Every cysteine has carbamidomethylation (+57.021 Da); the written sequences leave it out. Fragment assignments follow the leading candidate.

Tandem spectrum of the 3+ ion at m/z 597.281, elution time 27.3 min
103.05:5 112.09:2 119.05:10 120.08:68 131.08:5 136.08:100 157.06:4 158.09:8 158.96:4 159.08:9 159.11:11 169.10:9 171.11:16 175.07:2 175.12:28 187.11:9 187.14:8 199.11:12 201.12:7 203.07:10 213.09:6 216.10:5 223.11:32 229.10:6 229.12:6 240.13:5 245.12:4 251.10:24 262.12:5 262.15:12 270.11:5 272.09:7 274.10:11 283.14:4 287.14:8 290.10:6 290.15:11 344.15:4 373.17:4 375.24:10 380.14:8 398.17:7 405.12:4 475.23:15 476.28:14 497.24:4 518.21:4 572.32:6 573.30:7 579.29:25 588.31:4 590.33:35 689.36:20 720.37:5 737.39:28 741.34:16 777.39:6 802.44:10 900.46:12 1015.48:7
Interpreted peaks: 112.09 [R-NH3 immonium]; 120.08 [F immonium]; 131.08 [internal SA-CO]; 136.08 [Y immonium]; 157.06 [internal SS-H2O]; 158.09 [y1-NH3]; 159.08 [internal SA]; 159.11 [a2]; 169.10 [b2-H2O]; 175.07 [internal SS]; 175.12 [y1]; 187.11 [b2]; 201.12 [internal LS]; 203.07 [internal DS]; 216.10 [internal NT]; 229.12 [internal DL]; 240.13 [b3-H2O]; 245.12 [y2-NH3]; 262.12 [internal FN]; 262.15 [y2]; 272.09 [internal DSS-H2O]; 274.10 [internal SAD]; 290.10 [internal DSS]; 344.15 [internal DLD]; 373.17 [b4]; 375.24 [y3]; 405.12 [internal DSSD]; 476.28 [y4]; 572.32 [y5-H2O]; 573.30 [y5-NH3]; 590.33 [y5]; 720.37 [y6-NH3]; 737.39 [y6]; 900.46 [y7]; 1015.48 [y8]
Best match: VSADSSDLDYFNTLSR, probability 99%
PTMs: none; Theoretical neutral mass: 1788.8166 Da; Bond coverage: 10 of 15; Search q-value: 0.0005; Observed mass: 1788.821 Da

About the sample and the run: The protein sample was treated with trypsin for digestion. The experiment used Q Exactive as its mass spectrometer.